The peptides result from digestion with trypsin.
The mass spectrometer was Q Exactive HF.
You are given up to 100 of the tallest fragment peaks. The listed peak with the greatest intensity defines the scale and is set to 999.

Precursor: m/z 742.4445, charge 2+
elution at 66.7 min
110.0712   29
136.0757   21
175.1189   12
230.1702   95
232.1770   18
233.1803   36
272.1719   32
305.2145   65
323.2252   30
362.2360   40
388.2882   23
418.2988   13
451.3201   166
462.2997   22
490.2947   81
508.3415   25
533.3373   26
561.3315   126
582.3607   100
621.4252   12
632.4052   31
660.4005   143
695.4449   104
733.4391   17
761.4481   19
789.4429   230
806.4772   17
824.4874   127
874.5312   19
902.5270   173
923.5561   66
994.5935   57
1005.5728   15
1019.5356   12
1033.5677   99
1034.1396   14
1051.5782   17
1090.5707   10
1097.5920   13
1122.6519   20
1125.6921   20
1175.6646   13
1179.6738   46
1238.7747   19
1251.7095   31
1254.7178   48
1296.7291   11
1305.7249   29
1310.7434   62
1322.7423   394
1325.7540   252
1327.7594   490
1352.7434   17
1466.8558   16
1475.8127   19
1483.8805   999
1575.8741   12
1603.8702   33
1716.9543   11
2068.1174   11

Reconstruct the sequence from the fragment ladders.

The precursor sits at m/z 742.4445 with charge 2+, so the neutral mass is 1482.874 Da.

y series, C-terminal residue first, counted from water plus a proton (19.018):
y1 451.3201: +432.3023 = K(+304.21)
y2 582.3607: +131.0406 = M
y3 695.4449: +113.0842 = L/I
y4 824.4874: +129.0425 = E
y5 923.5561: +99.0687 = V
y6 994.5935: +71.0374 = A
y7 1122.6519: +128.0584 = Q
Gap between the last y ion and the whole peptide (MH+): 361.23 = G with the terminal +304.21

b ladder (N-terminus first), start = proton (1.007):
b1 362.2360: +361.2287 = G with the terminal +304.21
b2 490.2947: +128.0587 = Q
b3 561.3315: +71.0368 = A
b4 660.4005: +99.0690 = V
b5 789.4429: +129.0424 = E
b6 902.5270: +113.0841 = L/I
b7 1033.5677: +131.0407 = M
Last b ion to MH+ minus water: 432.30 = K(+304.21)

Answer: the peptide is [TMTpro]-GQAVELMK[TMTpro], with calculated mass 1482.873 Da. Caveat: nothing in these steps tells L from I.

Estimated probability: 99%
Annotation:
y1: 451.3201
y2: 582.3607
y3: 695.4449
y4: 824.4874
y5: 923.5561
y6: 994.5935
y7: 1122.6519
b1: 362.2360
b2: 490.2947
b3: 561.3315
b4: 660.4005
b5: 789.4429
b6: 902.5270
b7: 1033.5677
y4-H2O: 806.4772
a2: 462.2997
a3: 533.3373
a4: 632.4052
a5: 761.4481
a6: 874.5312
a7: 1005.5728
precursor-H2O++: 733.4391
precursor: 1483.8805
tag ion: 305.2145